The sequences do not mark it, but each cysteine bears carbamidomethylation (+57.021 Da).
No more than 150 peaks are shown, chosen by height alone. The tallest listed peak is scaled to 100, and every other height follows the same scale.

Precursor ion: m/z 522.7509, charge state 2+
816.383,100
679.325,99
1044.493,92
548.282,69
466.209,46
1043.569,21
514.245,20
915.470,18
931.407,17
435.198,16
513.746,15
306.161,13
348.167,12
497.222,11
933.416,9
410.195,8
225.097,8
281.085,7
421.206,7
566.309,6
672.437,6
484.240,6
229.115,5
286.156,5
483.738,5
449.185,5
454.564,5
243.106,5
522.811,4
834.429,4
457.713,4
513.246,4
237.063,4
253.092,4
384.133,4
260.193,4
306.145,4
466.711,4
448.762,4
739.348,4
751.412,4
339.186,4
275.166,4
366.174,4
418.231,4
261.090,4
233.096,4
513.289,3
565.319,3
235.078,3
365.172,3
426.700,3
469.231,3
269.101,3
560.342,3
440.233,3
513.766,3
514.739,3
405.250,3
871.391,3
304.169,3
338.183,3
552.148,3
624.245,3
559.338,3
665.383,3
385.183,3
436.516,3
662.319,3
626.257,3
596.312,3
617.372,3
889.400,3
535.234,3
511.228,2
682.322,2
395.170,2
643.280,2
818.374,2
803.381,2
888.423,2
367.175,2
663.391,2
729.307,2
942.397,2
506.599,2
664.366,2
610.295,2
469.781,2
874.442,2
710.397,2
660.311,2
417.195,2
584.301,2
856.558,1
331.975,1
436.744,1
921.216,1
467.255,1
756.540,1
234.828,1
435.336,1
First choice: IDHMLEMR [99%]
PTMs: none | Monoisotopic mass: 1043.4892 Da | Protein: Glutamate dehydrogenase (SAMN05444388_109106, A0A1M5S3S6) | Species: Flavobacterium johnsoniae | Measured neutral mass: 1043.487 Da | Residues whose order the peaks leave open: M7-R8
Peak annotations:
225.10: internal DH-CO
229.12: b2
233.10: internal EM-CO
253.09: internal DH
261.09: internal EM
306.16: y2
338.18: a3
348.17: b3-H2O
366.17: b3
384.13: internal DHM
417.20: y3-H2O
435.20: y3
466.21: y7(2+)
466.71: y7(2+)+i
497.22: b4
511.23: internal HMLE
513.75: parent-H2O(2+)
514.25: parent-NH3(2+)
548.28: y4
610.30: b5
679.33: y5
739.35: b6
816.38: y6
931.41: y7
1044.49: parent

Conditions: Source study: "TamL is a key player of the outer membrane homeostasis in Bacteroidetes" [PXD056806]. Sample species: Flavobacterium johnsoniae. Experimental condition: medium: CYE medium. Digestion enzyme: trypsin. Acquisition was done on timsTOF Pro.